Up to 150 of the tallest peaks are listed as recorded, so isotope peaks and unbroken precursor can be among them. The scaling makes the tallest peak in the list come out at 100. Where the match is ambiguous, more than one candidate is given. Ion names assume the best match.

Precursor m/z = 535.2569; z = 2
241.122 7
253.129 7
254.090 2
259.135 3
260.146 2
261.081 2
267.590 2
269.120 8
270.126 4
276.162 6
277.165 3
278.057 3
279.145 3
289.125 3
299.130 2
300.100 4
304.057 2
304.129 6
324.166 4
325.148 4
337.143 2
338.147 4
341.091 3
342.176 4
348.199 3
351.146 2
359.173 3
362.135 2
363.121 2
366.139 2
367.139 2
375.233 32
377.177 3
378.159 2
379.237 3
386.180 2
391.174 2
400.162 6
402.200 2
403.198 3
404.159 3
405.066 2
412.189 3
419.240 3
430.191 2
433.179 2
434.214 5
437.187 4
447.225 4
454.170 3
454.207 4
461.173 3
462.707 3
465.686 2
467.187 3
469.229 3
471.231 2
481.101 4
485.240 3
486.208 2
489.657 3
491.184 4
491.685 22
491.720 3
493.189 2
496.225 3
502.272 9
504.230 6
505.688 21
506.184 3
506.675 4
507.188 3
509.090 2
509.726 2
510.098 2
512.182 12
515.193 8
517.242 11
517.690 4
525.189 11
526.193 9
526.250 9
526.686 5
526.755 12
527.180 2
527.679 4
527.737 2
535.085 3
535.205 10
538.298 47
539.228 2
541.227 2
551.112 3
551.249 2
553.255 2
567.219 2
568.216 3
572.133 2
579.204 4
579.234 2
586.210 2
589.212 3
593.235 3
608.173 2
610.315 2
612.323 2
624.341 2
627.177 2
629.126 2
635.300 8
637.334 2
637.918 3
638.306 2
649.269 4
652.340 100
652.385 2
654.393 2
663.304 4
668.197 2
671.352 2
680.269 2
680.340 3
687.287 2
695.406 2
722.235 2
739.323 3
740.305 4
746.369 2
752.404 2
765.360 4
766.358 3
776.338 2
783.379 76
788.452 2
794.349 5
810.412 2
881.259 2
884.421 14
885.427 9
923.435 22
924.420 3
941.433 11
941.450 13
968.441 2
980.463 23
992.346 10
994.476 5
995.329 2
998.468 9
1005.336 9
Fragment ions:
m/z 652.340: y5
m/z 783.379: y6
m/z 538.298: y4
m/z 375.233: y3
m/z 980.463: y9-H2O
m/z 923.435: y8-H2O
m/z 884.421: y7
m/z 941.450: y8
m/z 885.427: y7 isotope
m/z 998.468: y9
m/z 526.250: parent-H2O^2
m/z 515.193: b6-NH3
m/z 269.120: b4-H2O
m/z 276.162: y2
m/z 400.162: b5-H2O
m/z 794.349: b8
m/z 765.360: y6-H2O
m/z 259.135: y2-NH3
m/z 404.159: int. GTMN
m/z 462.707: y8-NH3^2
m/z 277.165: y2 isotope
m/z 766.358: y6-H2O isotope
m/z 924.420: y8-NH3
m/z 776.338: b8-H2O
m/z 471.231: y8^2
Candidates:
  AGGTMNYVTR (confidence 0.99)
Molecular formula: C44H72N14O15S
Calculated monoisotopic mass: 1068.5022 Da
Backbone bonds with an ion: 8 of 9
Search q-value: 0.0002
Specificity: one end was not made by the enzyme

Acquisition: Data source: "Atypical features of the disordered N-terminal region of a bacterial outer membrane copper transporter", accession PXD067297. organism=Caulobacter vibrioides NA1000. Sample details: strain: NA1000; medium: PYE. Proteolysis was carried out with trypsin. MS used: timsTOF Pro.